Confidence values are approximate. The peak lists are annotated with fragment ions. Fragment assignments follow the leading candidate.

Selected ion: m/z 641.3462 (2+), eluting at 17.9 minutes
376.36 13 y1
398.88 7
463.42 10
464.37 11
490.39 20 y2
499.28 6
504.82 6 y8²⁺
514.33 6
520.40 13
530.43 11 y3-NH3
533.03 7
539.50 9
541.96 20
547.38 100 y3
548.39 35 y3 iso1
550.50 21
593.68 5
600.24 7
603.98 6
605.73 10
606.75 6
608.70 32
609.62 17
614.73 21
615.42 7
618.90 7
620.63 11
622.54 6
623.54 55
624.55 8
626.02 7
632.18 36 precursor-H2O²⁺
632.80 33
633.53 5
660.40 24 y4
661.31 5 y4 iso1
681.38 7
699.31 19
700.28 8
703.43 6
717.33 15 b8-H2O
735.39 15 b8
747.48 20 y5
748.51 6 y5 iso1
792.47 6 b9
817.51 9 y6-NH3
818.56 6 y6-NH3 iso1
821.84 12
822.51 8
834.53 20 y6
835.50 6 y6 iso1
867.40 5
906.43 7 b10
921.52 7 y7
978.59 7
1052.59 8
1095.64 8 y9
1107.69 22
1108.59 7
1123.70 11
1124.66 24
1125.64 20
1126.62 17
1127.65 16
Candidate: VSSSSSSLGNK(+229.16) - confident, 99%
Formula: C49[13C]4H93N14[15N]O21
Precursor error: +0.3 ppm
Share of listed intensity explained: 40%
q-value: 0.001
From protein: Zinc finger C2HC domain-containing protein 1A (ZC2HC1A, Q96GY0)
Location: 208-218
Taxon: Homo sapiens
Order taken from the database: V1-S2

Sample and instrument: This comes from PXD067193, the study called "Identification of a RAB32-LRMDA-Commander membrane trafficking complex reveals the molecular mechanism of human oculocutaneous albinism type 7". The biological material was derived from Homo sapiens. Conditions of this sample: material: GFP-trap pulldown from cultured cells; treatment: GFP-trap pull-down; method: TMT 10plex, high-pH fractionated, SPS-MS3, Proteome Discoverer result file. The sample was digested using trypsin. The peptide ions were fragmented by CID. Low-resolution MS/MS; allow 0.5 m/z on fragment masses.